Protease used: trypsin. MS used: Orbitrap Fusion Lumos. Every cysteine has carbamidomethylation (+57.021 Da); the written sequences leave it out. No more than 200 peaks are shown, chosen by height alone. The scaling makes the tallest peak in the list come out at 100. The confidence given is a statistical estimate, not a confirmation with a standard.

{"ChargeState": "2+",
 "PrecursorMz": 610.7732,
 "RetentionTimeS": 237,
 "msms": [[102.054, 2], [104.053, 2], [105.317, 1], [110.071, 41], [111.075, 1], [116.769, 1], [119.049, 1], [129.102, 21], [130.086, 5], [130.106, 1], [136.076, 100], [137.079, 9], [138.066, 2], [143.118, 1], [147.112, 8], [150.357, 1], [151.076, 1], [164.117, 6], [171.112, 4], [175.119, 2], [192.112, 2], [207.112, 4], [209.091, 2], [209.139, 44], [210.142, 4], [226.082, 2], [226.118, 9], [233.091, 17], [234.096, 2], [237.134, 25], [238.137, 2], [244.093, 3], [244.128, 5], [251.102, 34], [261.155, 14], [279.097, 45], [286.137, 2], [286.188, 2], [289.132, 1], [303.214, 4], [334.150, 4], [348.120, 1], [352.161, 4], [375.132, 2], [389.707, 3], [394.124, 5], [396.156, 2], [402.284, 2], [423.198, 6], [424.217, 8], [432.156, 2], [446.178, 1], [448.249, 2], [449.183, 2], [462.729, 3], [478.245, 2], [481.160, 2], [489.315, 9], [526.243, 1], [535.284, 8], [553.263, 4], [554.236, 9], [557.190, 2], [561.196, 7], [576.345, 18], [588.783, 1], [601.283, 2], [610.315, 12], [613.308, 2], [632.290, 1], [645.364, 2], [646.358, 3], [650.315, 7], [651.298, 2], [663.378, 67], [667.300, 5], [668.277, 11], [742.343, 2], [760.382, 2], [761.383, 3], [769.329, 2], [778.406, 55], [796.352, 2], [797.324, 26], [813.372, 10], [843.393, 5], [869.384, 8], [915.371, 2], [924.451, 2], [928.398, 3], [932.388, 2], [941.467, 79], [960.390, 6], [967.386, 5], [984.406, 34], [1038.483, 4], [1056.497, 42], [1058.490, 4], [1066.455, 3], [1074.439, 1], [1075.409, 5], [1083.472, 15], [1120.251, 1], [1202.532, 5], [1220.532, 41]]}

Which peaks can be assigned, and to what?
102.054 imm(E)
104.053 imm(M)
110.071 imm(H)
111.075 imm(H) isotope
129.102 y1-H2O
130.086 y1-NH3
130.106 y1-H2O isotope
136.076 imm(Y)
137.079 imm(Y) isotope
147.112 y1
209.139 a2
210.142 a2 isotope
237.134 b2
238.137 b2 isotope
244.128 y2-NH3
261.155 y2
286.137 internal VDA
334.150 y5^2
352.161 b3
375.132 internal MNE
423.198 b4
424.217 y3
432.156 internal DAMN
526.243 a5
553.263 y4
554.236 b5
667.300 y5
668.277 b6
769.329 a7
797.324 b7
869.384 y7
932.388 a8
960.390 b8
967.386 y8-NH3
984.406 y8
1066.455 y9-NH3
1074.439 b9
1083.472 y9
1220.532 p

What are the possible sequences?
HVDAMNEYNK
Assignment confidence: 0.99
Probably co-isolated: KYDYDSSSVR (2+), giving y1 175.119, y4 448.249, y5 535.284, y7 813.372, y8 928.398